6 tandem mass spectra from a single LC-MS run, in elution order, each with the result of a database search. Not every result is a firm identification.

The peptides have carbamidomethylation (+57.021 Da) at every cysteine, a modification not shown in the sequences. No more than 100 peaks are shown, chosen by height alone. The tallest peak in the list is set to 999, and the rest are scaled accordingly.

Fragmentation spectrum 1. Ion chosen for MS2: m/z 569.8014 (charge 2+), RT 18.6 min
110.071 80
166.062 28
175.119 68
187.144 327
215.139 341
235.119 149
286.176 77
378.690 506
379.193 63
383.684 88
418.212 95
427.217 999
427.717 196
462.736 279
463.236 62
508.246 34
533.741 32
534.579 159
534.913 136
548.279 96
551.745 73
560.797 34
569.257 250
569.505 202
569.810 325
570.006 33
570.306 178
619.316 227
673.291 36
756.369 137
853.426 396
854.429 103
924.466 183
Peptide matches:
  TLAPHANSTAR 99%
Theoretical neutral mass: 1137.5891 Da
Taxon: Toxoplasma gondii
Measured neutral mass: 1137.588 Da
Assignments: 110.071 = imm(H) | 175.119 = y1 | 187.144 = a2 | 215.139 = b2 | 235.119 = internal PH | 286.176 = b3 | 378.690 = y7 2+ | 379.193 = y7 2+ 13C | 418.212 = y8-H2O 2+ | 427.217 = y8 2+ | 427.717 = y8 2+ 13C | 462.736 = y9 2+ | 463.236 = y9 2+ 13C | 548.279 = y5 | 560.797 = p-H2O 2+ | 619.316 = y6 | 756.369 = y7 | 853.426 = y8 | 854.429 = y8 13C | 924.466 = y9

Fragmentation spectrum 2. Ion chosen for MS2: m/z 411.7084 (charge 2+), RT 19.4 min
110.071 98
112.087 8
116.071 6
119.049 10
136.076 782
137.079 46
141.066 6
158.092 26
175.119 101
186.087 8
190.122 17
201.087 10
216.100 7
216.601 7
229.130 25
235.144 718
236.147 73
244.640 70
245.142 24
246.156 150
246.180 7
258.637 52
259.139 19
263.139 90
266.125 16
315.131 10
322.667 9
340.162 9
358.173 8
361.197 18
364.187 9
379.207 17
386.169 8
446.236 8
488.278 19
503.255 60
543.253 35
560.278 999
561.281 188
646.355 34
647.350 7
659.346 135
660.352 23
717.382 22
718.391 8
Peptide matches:
  VYGEAQR 80%
  other 20%
Measured neutral mass: 821.402 Da
Assignments: 112.087 = imm(R-NH3) | 136.076 = imm(Y) | 137.079 = imm(Y) 13C | 158.092 = y1-NH3 | 175.119 = y1 | 201.087 = internal EA | 235.144 = a2 | 236.147 = a2 13C | 263.139 = b2 | 386.169 = internal GEAQ | 503.255 = y4 | 543.253 = y5-NH3 | 560.278 = y5 | 561.281 = y5 13C

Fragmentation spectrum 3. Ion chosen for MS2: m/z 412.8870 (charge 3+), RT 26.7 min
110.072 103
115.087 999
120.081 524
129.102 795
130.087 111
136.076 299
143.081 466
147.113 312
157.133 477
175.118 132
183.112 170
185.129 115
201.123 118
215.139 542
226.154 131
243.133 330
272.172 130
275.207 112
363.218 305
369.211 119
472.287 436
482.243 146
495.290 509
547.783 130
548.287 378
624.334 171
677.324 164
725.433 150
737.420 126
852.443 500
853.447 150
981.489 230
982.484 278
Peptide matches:
  AALEDLEGYKK 99%
Theoretical neutral mass: 1235.6398 Da
Taxon: Toxoplasma gondii
Measured neutral mass: 1235.639 Da
Assignments: 115.087 = a2 | 129.102 = y1-H2O | 130.087 = y1-NH3 | 136.076 = imm(Y) | 143.081 = b2 | 147.113 = y1 | 157.133 = internal AL-CO | 185.129 = internal AL | 215.139 = internal LE-CO | 243.133 = internal LE | 275.207 = y2 | 369.211 = y6 2+ | 482.243 = y8-H2O 2+ | 495.290 = y4 | 547.783 = y9 2+ | 624.334 = y5 | 737.420 = y6 | 852.443 = y7 | 853.447 = y7 13C | 981.489 = y8

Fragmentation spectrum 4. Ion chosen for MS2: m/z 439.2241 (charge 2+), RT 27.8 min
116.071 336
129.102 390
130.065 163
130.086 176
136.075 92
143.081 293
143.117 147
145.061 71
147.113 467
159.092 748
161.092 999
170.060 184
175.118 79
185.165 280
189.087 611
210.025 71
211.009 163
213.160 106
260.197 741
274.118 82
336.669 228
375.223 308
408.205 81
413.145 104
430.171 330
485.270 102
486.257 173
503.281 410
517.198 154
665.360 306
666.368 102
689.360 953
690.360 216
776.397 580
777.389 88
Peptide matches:
  TSWQDLK 99%
Theoretical neutral mass: 876.4341 Da
Taxon: Toxoplasma gondii
Measured neutral mass: 876.434 Da
Assignments: 129.102 = y1-H2O | 130.086 = y1-NH3 | 147.113 = y1 | 159.092 = imm(W) | 161.092 = a2 | 189.087 = b2 | 260.197 = y2 | 274.118 = internal SW | 336.669 = y5-NH3 2+ | 375.223 = y3 | 430.171 = internal WQD | 485.270 = y4-H2O | 486.257 = y4-NH3 | 503.281 = y4 | 689.360 = y5 | 690.360 = y5 13C | 776.397 = y6

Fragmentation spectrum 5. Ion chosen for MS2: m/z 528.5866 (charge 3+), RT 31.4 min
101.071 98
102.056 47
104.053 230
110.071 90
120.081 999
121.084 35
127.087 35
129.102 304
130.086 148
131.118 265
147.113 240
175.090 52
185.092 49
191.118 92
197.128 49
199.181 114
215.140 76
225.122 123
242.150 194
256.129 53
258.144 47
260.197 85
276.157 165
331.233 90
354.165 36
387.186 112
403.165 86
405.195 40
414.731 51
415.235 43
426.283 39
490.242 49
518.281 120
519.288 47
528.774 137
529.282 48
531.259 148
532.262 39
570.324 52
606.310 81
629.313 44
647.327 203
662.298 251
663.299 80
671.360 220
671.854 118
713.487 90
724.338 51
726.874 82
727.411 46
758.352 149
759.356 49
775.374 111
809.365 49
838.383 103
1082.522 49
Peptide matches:
  KCLEMFQELEEK 99%
Theoretical neutral mass: 1582.7371 Da
Taxon: Toxoplasma gondii
Measured neutral mass: 1582.738 Da
Assignments: 101.071 = imm(Q) | 102.056 = imm(E) | 104.053 = imm(M) | 120.081 = imm(F) | 121.084 = imm(F) 13C | 129.102 = y1-H2O | 130.086 = y1-NH3 | 147.113 = y1 | 258.144 = y2-H2O | 276.157 = y2 | 387.186 = y3-H2O | 403.165 = internal CLE | 405.195 = y3 | 518.281 = y4 | 519.288 = y4 13C | 531.259 = b4 | 532.262 = b4 13C | 629.313 = y5-H2O | 647.327 = y5 | 662.298 = b5 | 663.299 = b5 13C | 758.352 = y6-NH3 | 759.356 = y6-NH3 13C | 775.374 = y6 | 809.365 = b6

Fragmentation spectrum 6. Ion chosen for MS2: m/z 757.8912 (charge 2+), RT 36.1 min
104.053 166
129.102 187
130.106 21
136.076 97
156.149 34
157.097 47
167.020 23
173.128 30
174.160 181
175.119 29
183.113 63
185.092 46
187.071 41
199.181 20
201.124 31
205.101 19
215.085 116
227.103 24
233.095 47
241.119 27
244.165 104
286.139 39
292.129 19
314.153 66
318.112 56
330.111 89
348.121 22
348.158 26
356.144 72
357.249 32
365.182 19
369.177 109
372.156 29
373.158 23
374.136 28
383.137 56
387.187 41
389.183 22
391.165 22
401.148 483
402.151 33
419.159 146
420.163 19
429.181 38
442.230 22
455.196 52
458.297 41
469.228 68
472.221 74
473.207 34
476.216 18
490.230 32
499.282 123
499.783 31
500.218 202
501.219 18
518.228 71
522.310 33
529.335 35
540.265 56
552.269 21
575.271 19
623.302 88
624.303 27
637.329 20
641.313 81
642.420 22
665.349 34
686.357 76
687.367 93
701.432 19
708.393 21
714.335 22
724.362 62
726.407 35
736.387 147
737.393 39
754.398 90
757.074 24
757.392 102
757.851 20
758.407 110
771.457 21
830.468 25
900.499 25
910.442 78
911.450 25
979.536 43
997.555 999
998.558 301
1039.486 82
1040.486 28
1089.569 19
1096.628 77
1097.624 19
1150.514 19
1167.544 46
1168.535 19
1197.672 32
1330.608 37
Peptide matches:
  ADMTVPEELATLPK 99%
Theoretical neutral mass: 1513.7698 Da
Taxon: Toxoplasma gondii
Measured neutral mass: 1513.768 Da
Assignments: 104.053 = imm(M) | 129.102 = y1-H2O | 130.106 = y1-H2O 13C | 173.128 = internal TV-CO | 183.113 = internal TV-H2O | 187.071 = b2 | 201.124 = internal TV | 205.101 = internal MT-CO | 215.085 = internal MT-H2O | 227.103 = internal PE | 233.095 = internal MT | 244.165 = y2 | 318.112 = b3 | 330.111 = internal DMT-H2O | 348.121 = internal DMT | 356.144 = internal PEE | 357.249 = y3 | 391.165 = a4 | 401.148 = b4-H2O | 402.151 = b4-H2O 13C | 419.159 = b4 | 420.163 = b4 13C | 458.297 = y4 | 469.228 = internal PEEL | 490.230 = a5 | 499.282 = y9 2+ | 499.783 = y9 2+ 13C | 500.218 = b5-H2O | 501.219 = b5-H2O 13C | 518.228 = b5 | 529.335 = y5 | 540.265 = internal PEELA | 641.313 = internal PEELAT | 642.420 = y6 | 771.457 = y7 | 900.499 = y8 | 979.536 = y9-H2O | 997.555 = y9 | 998.558 = y9 13C | 1096.628 = y10 | 1097.624 = y10 13C | 1197.672 = y11
Probably mixed in: SPYQEWSDYLAR, 2+, precursor 757.85. Ions: 175.119 = y1 | 185.092 = b2 | 348.158 = b3 | 476.216 = b4 | 637.329 = y5 | 724.362 = y6 | 910.442 = y7 | 1039.486 = y8 | 1167.544 = y9 | 1330.608 = y10

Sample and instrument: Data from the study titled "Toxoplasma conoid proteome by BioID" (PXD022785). Species: Toxoplasma gondii RH. The study sought to identify conoid-associated proteins in Toxoplasma gondii tachyzoites by proximity biotinylation (BioID). Three apical bait proteins (SAS6L, RNG2, MORN3) were fused to the biotin ligase BirA*, and streptavidin-enriched proteins were compared with those from the untagged parental line by label-free spectral counting. Experimental condition: strain: RH Δku80 TATi; material: tachyzoites; treatment: biotin; dose: 150 µM; time: 24 h; medium: ED1 medium in human foreskin fibroblasts; extract: streptavidin pulldown. The protein sample was treated with trypsin for digestion. Instrument = Q Exactive.